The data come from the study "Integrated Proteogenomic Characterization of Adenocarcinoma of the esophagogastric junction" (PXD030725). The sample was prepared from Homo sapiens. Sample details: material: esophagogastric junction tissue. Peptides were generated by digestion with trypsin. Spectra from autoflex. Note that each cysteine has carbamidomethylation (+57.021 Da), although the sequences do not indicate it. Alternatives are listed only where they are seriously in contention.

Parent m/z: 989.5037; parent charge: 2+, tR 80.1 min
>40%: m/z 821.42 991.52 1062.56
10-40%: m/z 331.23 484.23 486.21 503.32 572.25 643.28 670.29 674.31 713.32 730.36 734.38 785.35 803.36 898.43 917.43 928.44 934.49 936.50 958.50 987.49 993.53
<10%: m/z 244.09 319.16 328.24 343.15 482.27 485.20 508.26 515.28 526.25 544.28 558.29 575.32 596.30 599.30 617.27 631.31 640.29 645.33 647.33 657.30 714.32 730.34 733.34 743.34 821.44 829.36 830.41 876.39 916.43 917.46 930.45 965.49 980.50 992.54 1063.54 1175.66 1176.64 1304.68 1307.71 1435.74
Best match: SVDQLMELAGLSCATAIAK (prob. 99%)
Precursor error: +0.9 ppm; Explained intensity: 56%; Backbone bonds with an ion: 10 of 18; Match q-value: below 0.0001; Taxon: Homo sapiens; Peptide ends: one end was not made by the enzyme
Assigned peaks: 331.23 y3 +IAK, 503.32 y5 +TA, 734.38 y7 +CA, 821.42 y8 +S, 934.49 y9 +L, 991.52 y10 +G, 1062.56 y11 +A, 1175.66 y12 +L, 1304.68 y13 +E, 1435.74 y14 +M, 674.31 b6, 803.36 b7 +E, 916.43 b8 +L, 987.49 b9 +A, 917.46 y9-NH3, 830.41 y16-NH3²⁺, 526.25 b5-NH3, 657.30 b6-NH3, 785.35 b7-H2O, 898.43 b8-H2O, 980.50 parent-H2O²⁺, 244.09 DQ internal